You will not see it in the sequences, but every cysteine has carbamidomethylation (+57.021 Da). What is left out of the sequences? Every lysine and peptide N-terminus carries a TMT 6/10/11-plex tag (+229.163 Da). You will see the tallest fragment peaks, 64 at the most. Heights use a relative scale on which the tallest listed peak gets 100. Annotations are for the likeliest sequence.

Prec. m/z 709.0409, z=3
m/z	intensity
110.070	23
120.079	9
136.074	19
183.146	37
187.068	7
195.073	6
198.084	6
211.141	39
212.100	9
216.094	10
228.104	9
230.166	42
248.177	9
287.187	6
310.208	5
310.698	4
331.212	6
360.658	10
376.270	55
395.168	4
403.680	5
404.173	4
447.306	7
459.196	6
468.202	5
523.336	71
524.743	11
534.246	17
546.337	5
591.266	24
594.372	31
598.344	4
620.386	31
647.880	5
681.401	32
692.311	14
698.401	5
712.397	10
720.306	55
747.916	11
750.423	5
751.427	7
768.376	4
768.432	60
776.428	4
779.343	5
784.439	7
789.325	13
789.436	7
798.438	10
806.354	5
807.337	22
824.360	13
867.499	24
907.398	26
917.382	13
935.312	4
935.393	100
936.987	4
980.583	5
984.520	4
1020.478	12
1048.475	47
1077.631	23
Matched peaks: 376.270 is y1+ +K, 523.336 is y2+ +F, 594.372 is y3+ +A, 681.401 is y4+ +S, 768.432 is y5+ +S, 867.499 is y6+ +V, 980.583 is y7+ +L, 1077.631 is y8+ +P, 287.187 is b1+ +G, 534.246 is b3+ +SC, 591.266 is b4+ +G, 720.306 is b5+ +E, 807.337 is b6+ +S, 935.393 is b7+ +Q, 1048.475 is b8+ +L, 750.423 is y5-H2O+, 789.325 is b6-H2O+, 917.382 is b7-H2O+, 692.311 is a5+, 779.343 is a6+, 907.398 is a7+, 1020.478 is a8+, 183.146 is int. LP-CO, 187.068 is int. GE, 198.084 is int. SQ-H2O, 211.141 is int. LP, 216.094 is int. SQ, 310.208 is int. PLV, 120.079 is imm. F, 230.166 is intact tag
Possible sequences: {"GSCGESQLPLVSSAFK": 0.99}
Mods: only the fixed ones
Theoretical neutral mass: 2124.1291 Da
Precursor mass error: -13.3 ppm
Intensity explained: 75%
Protein: Ankyrin-2 (Ank2, Q8C8R3)
Location: 2306-2321
Taxon: Mus musculus
Observed mass: 2124.101 Da

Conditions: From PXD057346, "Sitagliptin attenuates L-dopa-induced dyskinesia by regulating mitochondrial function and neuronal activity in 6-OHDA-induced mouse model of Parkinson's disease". Source organism: Mus musculus. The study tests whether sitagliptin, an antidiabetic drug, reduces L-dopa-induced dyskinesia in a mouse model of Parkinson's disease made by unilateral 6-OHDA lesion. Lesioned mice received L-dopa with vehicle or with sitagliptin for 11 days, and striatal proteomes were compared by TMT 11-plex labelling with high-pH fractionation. Conditions of this sample: run type: fraction series; material: striatum; mixed conditions: vehicle + L-dopa and sitagliptin + L-dopa; fraction: fraction 09. Digestion was done with trypsin. Precursors were fragmented using HCD; instrument: Orbitrap Exploris 240.